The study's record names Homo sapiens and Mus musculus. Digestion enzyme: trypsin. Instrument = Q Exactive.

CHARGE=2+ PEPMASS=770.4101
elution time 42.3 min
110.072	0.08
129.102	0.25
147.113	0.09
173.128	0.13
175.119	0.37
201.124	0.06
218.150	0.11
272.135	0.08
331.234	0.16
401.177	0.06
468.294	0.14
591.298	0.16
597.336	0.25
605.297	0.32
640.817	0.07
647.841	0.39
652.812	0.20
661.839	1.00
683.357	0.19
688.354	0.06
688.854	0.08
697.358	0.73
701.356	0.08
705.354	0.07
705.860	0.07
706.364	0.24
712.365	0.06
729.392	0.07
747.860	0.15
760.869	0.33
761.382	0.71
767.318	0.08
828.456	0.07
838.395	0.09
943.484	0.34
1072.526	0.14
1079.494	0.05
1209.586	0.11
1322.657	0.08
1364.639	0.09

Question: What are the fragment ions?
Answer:
147.11	y(1) +K
218.15	y(2) +A
331.23	y(3) +L
468.29	y(4) +H
597.34	y(5) +E
712.37	y(6) +D
272.14	b(2) +RD
401.18	b(3) +E
729.39	b(6) +SLK
828.46	b(7) +V
943.48	b(8) +D
1072.53	b(9) +E
1209.59	b(10) +H
605.30	b(10)^2+
661.84	b(11)^2+ +L
697.36	b(12)^2+ +A
129.10	y(1)-18
201.12	y(2)-17
683.36	y(12)-18^2+
688.35	b(12)-18^2+
110.07	H immonium
688.85	b(12)-18^2+ isotope

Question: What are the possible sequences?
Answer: RDESLKVDEHLAK
Assignment confidence: 99%

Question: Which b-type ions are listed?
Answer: b2, b3, b6, b7, b8, b9, b10, b11 and b12.

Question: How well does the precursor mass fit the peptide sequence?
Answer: m/z (calc) = 770.4099; error = +0.2 ppm.

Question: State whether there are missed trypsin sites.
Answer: Cleavage was missed after R1 and K6, for a total of 2.